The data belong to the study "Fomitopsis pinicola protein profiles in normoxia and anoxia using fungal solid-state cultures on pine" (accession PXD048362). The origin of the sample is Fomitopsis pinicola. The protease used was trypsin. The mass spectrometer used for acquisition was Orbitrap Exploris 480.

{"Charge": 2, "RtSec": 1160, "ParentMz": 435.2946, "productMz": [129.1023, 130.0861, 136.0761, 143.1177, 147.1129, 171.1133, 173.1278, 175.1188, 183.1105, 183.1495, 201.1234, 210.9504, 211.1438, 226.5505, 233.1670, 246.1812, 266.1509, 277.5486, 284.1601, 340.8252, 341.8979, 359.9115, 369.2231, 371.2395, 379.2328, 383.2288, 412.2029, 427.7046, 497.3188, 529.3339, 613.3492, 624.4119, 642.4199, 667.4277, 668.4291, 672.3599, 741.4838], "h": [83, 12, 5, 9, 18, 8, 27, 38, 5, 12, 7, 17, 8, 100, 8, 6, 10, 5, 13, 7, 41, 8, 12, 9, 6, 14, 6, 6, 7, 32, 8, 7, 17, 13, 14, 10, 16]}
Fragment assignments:
m/z 147.11: y1
m/z 246.18: y2
m/z 529.33: y5
m/z 642.42: y6
m/z 741.48: y7
m/z 624.41: b6
m/z 129.10: y1-H2O
m/z 130.09: y1-NH3
m/z 211.14: b2-NH3
Top hit: KVIPSVVK
Posterior probability: 99%
Competing matches: none
Mass error: +0.1 ppm; Matched intensity: 32%; Cleavages seen: 5 of 7; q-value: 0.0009; Residues the ladder does not order: P4-V6